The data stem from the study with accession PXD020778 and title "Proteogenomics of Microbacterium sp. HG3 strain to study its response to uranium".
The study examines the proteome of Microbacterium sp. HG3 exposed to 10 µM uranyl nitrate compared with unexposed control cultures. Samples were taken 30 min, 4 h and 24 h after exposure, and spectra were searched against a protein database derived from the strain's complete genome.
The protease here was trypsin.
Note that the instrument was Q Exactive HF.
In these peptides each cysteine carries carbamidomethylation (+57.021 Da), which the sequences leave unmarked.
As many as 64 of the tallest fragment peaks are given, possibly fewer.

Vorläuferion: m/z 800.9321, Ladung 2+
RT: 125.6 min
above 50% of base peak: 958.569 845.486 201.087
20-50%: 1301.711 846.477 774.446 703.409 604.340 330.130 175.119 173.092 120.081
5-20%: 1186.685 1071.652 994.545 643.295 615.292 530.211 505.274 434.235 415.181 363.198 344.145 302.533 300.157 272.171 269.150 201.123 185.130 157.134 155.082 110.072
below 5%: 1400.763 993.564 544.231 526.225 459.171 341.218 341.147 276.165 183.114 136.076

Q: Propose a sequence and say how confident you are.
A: AEVDDIIAAVVAASTR
Posterior probability: 0.99

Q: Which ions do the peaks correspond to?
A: {"175.119": "y1", "276.165": "y2", "363.198": "y3", "434.235": "y4", "505.274": "y5", "604.340": "y6", "703.409": "y7", "774.446": "y8", "845.486": "y9", "958.569": "y10", "1071.652": "y11", "1186.685": "y12", "1301.711": "y13", "1400.763": "y14", "201.087": "b2", "300.157": "b3", "415.181": "b4", "530.211": "b5", "643.295": "b6", "173.092": "a2", "157.134": "int. IA-CO", "185.130": "int. IA", "330.130": "int. VDD", "341.218": "int. AAVV", "344.145": "int. EVD", "459.171": "int. EVDD"}

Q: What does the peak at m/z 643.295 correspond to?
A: Peak m/z 643.295 -> b6: the first 6 residues (AEVDDI), charge 1+.

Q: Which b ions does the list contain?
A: b2, b3, b4, b5 and b6.

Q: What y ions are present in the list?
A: y1, y2, y3, y4, y5, y6, y7, y8, y9, y10, y11, y12, y13 and y14.

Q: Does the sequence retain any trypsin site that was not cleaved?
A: No, none.